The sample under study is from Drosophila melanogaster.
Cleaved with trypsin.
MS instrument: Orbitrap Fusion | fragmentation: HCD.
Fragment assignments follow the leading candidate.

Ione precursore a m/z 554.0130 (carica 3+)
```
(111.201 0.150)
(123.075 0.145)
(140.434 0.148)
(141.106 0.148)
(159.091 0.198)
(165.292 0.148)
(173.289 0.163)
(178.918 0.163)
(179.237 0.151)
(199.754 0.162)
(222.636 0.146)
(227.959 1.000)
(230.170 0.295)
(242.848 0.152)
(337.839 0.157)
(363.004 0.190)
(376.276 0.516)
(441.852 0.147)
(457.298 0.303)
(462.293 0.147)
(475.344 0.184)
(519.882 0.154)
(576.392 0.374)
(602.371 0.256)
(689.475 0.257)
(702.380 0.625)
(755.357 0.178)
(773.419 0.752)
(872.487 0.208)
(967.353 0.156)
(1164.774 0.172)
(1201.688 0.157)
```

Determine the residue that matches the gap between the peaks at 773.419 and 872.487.
A difference of 99.068 is observed; it matches valine (V), residue mass 99.068.

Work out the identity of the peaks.
376.28 = y1; 475.34 = y2; 576.39 = y3; 689.48 = y4; 602.37 = y9++; 457.30 = b2; 702.38 = b4; 773.42 = b5; 872.49 = b6; 230.17 = whole tag

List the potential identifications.
(+229.16)-NLMNAVVLTVK(+229.16)
P(correct): 99%

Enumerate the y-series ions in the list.
y1, y2, y3, y4 and y9.

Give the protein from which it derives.
Catenin alpha (alpha-Cat, P35220), residues 837 to 847 (other genes whose proteins hold it: 1).

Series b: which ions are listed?
b2, b4, b5 and b6.

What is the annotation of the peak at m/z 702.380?
For m/z 702.380, the assignment is b4: the first 4 residues (NLMN), charge 1+.